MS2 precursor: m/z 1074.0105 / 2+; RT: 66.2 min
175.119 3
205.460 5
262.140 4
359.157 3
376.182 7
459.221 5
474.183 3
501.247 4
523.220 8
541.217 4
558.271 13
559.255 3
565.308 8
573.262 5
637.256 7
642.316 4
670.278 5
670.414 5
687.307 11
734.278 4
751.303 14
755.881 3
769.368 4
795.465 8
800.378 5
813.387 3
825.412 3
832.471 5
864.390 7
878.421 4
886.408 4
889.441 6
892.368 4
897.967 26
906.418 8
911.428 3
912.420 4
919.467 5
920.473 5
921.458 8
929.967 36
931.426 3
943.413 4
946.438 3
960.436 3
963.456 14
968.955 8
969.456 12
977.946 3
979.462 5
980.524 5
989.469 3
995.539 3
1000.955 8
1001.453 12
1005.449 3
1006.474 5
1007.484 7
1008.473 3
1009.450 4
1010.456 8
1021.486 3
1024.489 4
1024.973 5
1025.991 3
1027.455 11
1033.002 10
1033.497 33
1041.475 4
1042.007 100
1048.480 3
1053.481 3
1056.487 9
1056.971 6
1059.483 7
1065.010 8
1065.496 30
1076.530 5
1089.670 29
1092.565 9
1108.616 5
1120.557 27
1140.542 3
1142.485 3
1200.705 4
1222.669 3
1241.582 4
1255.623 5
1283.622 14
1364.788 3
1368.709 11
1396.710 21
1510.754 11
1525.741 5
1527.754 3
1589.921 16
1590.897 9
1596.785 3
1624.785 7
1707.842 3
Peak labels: 262.140 -> y2 +DK, 376.182 -> y3 +N, 523.220 -> y4 +M(ox), 637.256 -> y5 +N, 751.303 -> y6 +N, 864.390 -> y7 +I, 1027.455 -> y8 +Y, 1140.542 -> y9 +I, 1241.582 -> y10 +T, 929.967 -> y15++, 558.271 -> b4, 769.368 -> b6 +PN, 906.418 -> b7 +H, 1007.484 -> b8 +T, 1120.557 -> b9 +I, 1283.622 -> b10 +Y, 642.316 -> b10++, 1396.710 -> b11 +I, 1510.754 -> b12 +N, 755.881 -> b12++, 1624.785 -> b13 +N, 886.408 -> b14++ +M(ox), 1000.955 -> b16++ +ND, 359.157 -> y3-NH3, 459.221 -> y4-CH4SO, 573.262 -> y5-CH4SO, 687.307 -> y6-CH4SO, 734.278 -> y6-NH3, 963.456 -> y8-CH4SO, 1009.450 -> y8-H2O, 1525.741 -> y13-CH4SO, 897.967 -> y15-CH4SO++, 921.458 -> y15-NH3++, 989.469 -> b8-H2O, 1092.565 -> a9, 1255.623 -> a10, 1368.709 -> a11, 1042.007 -> parent-CH4SO++, 1065.010 -> parent-H2O++, 1065.496 -> parent-NH3++, 1001.453 -> b16++ isotope
Putative peptide: (ac)-MDIRPNHTIYINNM(ox)NDK, probability 0.99
Modifications: acetylation on the N-terminus and oxidation on M14
Calculated monoisotopic mass: 2145.9936 Da
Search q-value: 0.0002
Precursor neutral mass: 2146.006 Da
Order not shown by the fragments: M1-D2, I3-R4, P5-N6

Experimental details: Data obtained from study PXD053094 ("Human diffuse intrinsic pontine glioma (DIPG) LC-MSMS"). The sample derives from Homo sapiens. Sample conditions: material: anti-Flag immunoprecipitate from whole-cell lysate; extract: Flag affinity pull-down, SDS-PAGE gel bands. Protease for the digest: trypsin. MS/MS on Q Exactive HF, fragmentation by HCD.